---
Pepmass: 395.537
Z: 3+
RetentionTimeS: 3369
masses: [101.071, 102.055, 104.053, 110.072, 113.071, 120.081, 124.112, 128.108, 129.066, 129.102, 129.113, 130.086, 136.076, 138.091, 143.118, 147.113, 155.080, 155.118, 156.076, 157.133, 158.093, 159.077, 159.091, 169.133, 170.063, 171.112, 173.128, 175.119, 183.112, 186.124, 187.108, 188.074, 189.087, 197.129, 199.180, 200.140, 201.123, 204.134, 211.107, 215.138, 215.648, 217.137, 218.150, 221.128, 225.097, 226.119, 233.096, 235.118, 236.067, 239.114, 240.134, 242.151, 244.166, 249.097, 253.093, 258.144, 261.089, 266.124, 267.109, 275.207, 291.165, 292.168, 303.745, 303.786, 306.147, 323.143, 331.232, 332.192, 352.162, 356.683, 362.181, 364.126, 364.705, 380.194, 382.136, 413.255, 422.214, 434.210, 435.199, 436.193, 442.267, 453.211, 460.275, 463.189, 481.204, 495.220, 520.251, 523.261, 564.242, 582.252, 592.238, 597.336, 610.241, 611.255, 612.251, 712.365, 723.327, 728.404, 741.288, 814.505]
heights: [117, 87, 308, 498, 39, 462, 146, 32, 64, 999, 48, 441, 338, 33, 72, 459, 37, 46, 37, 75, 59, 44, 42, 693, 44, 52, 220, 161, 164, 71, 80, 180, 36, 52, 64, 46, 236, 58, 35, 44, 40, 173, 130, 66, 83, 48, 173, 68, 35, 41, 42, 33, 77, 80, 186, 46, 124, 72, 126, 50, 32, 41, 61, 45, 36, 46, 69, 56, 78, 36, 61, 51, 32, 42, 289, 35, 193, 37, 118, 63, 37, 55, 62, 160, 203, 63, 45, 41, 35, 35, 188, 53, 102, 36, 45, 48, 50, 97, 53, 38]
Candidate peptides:
1) LMEVDHEIAK - 99%
Modifications: none
Formula: C51H85N13O17S
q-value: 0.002
Stretches of unproven order: L1-V4
Interpreted peaks: 147.113 y1 | 218.150 y2 | 331.232 y3 | 460.275 y4 | 597.336 y5 | 712.365 y6 | 356.683 y6^2+ | 129.102 y1-H2O | 130.086 y1-NH3 | 200.140 y2-H2O | 201.123 y2-NH3 | 442.267 y4-H2O | 217.137 a2 | 352.162 int VDH | 362.181 int HEI-H2O | 364.126 int DHE-H2O | 380.194 int HEI | 382.136 int DHE | 481.204 int EVDH | 495.220 int DHEI | 102.055 E immonium | 104.053 M immonium | 110.072 H immonium

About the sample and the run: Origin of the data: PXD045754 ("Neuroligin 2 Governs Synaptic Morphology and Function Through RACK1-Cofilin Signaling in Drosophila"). Biological source: Drosophila melanogaster. Experimental condition: extract: affinity pull-down. Enzymatic digestion was performed using trypsin. Mass spectrometer: Q Exactive. Fragmentation method: HCD.